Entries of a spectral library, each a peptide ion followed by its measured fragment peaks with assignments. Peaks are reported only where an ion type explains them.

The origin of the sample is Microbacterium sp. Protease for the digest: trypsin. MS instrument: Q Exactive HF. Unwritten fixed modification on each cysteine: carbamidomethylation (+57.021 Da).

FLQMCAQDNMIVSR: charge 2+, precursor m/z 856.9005
(120.0812,999) imm F
(133.0432,115) imm C(cam)
(175.1194,484) y1
(233.1645,798) a2
(242.1514,96) internal LQ
(260.1065,87) internal QM
(261.1602,420) b2
(262.1506,602) y2
(292.0795,79) internal MC
(361.2207,428) y3
(389.2196,521) b3
(474.3005,136) y4
(719.3839,232) y6
(834.4163,303) y7
(962.4818,336) y8
(1033.5074,421) y9
(1176.5262,94) y10-NH3
(1193.5347,433) y10
(1324.5717,477) y11
How sure: secure

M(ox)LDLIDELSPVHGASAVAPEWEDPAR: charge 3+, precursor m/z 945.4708
(197.1289,167) b2-CH4SO
(201.1234,446) internal LS
(215.1392,56) internal EL-CO
(229.1186,494) internal LD
(233.1315,765) a2
(243.1346,213) internal EL
(246.1576,52) y2
(261.1267,627) b2
(312.1574,188) b3-CH4SO
(342.2027,282) internal LDL
(343.2084,999) y3
(358.1608,838) internal IDE
(376.1537,770) b3
(425.2395,83) b4-CH4SO
(457.2299,894) internal DLID
(461.2430,176) a4
(471.2415,60) internal LIDE
(489.2399,506) b4
(602.3162,55) b5
(773.3611,97) y6
(981.4589,104) y8-H2O
(999.4500,784) y8
(1070.4877,433) y9
(1169.5618,84) y10
(1173.5809,74) y22(2+)
(1327.6274,174) y12
(1398.6569,70) y13
(1399.6631,71) y13+i
(1455.6775,347) y14
(1592.7388,102) y15
How sure: probable

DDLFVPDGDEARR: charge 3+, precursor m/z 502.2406
(112.0871,88) imm R-NH3
(120.0809,999) imm F
(158.0924,74) y1-NH3
(175.1193,693) y1
(197.1290,66) internal VP
(203.0665,230) a2
(219.1489,330) internal FV-CO
(229.1181,82) internal DL
(231.0607,514) b2
(233.1654,114) internal LF-CO
(247.1435,76) internal FV
(261.1589,117) internal LF
(316.1493,86) a3
(344.1452,359) b3
(352.1784,69) y6(2+)
(458.2194,289) y8(2+)
(507.7515,65) y9(2+)
(531.3023,79) y4
(915.4293,113) y8
How sure: secure